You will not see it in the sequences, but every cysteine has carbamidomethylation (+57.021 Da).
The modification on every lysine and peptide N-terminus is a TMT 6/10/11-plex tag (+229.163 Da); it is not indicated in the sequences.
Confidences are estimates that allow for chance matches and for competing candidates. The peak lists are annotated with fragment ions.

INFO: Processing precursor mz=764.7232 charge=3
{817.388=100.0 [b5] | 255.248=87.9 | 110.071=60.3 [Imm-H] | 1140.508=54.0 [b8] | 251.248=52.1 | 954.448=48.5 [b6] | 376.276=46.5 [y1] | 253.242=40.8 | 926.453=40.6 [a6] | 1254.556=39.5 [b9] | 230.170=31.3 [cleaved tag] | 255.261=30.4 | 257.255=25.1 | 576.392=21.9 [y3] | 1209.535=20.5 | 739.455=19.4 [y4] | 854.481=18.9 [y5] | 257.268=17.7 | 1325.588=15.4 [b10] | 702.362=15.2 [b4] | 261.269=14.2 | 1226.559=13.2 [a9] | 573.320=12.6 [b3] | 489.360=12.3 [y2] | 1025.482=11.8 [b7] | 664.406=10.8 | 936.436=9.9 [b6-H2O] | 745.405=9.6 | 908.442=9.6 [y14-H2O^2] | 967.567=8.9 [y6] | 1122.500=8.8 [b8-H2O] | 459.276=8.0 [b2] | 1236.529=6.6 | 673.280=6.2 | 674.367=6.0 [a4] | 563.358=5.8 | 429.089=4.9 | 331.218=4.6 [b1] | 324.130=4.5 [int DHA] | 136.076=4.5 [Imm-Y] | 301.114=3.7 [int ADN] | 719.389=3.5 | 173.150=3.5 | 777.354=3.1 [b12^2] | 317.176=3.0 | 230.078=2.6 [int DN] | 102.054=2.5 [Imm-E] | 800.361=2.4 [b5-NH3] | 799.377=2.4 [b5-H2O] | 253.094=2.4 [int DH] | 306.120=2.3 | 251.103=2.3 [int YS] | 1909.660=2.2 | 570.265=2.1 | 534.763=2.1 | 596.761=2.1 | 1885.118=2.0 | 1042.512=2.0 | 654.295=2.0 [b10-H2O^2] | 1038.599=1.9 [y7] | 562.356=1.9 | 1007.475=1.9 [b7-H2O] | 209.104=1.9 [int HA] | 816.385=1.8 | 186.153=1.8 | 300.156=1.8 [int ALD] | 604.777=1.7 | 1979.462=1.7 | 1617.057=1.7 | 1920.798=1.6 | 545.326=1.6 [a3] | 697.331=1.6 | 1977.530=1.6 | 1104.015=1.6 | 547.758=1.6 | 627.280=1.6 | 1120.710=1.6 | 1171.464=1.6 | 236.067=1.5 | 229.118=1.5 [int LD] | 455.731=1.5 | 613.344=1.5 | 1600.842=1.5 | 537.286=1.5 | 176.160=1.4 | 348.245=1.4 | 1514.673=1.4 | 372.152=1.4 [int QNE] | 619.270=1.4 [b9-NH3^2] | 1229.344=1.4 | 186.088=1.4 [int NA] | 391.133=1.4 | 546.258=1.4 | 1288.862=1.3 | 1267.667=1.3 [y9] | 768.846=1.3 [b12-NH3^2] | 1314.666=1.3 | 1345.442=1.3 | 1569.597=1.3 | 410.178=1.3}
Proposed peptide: TQNEDHADNALDYSIK
Est. probability: 99%
Close rivals: none in contention
Modifications: only the fixed ones
Precursor error: +1.8 ppm
From protein: Chloride intracellular channel protein (A0A3Q2FUC2)
Taxon: Cyprinodon variegatus
Neutral mass: 2291.148 Da
Order not fixed by the main ion series: none

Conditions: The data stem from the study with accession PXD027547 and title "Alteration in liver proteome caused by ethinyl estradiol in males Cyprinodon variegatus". The biological source of the sample is Cyprinodon variegatus. Liver proteins extracted in urea/thiourea/CHAPS by sonication, acetone precipitated, trypsin digested, TMT10-plex labelled, pooled, high-pH reversed-phase fractionated into 8 fractions; nanoLC (EASY-nLC) ESI-MS/MS on LTQ Orbitrap Elite. Experimental condition: run type: fraction series; material: liver; sex: male; TMT mix: 5 ethinyl estradiol 100 ng/L pools and 5 solvent control (DMSO) pools; time: 7 days exposure. Digestion of the proteins employed trypsin. Acquired on LTQ Orbitrap Elite.